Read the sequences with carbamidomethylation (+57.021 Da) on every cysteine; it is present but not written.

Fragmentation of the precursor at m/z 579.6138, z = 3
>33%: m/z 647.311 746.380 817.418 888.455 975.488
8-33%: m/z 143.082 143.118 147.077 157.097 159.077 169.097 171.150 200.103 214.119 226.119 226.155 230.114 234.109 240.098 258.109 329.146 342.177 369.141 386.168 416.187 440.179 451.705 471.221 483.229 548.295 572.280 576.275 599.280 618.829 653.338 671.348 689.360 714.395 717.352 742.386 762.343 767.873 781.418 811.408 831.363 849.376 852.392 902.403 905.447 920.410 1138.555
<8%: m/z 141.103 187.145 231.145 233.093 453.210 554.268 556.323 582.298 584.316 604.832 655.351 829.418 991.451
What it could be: {"AAAQEQYSAAVARGESAG": "almost certain"}
Calculated mass: 1735.8125 Da
Matched intensity: 68%
Observed mass: 1735.820 Da
Labelled peaks: 143.08 = b2+ | 147.08 = y2+ | 159.08 = internal-SA | 200.10 = internal-AQ | 214.12 = b3+ | 230.11 = internal-SAA | 234.11 = y3+ | 240.10 = internal-QE-H2O | 258.11 = internal-QE | 329.15 = internal-AQE | 342.18 = b4+ | 386.17 = internal-QEQ | 453.21 = b5-H2O+ | 471.22 = b5+ | 576.28 = y6+ | 599.28 = b6+ | 647.31 = y7+ | 746.38 = y8+ | 762.34 = b7+ | 817.42 = y9+ | 831.36 = b8-H2O+ | 849.38 = b8+ | 888.46 = y10+ | 902.40 = b9-H2O+ | 920.41 = b9+ | 975.49 = y11+ | 991.45 = b10+ | 1138.56 = y12+

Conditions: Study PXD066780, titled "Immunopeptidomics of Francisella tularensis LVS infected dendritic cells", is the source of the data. These are peptides measured without any protease digest. The spectra were recorded on Q Exactive.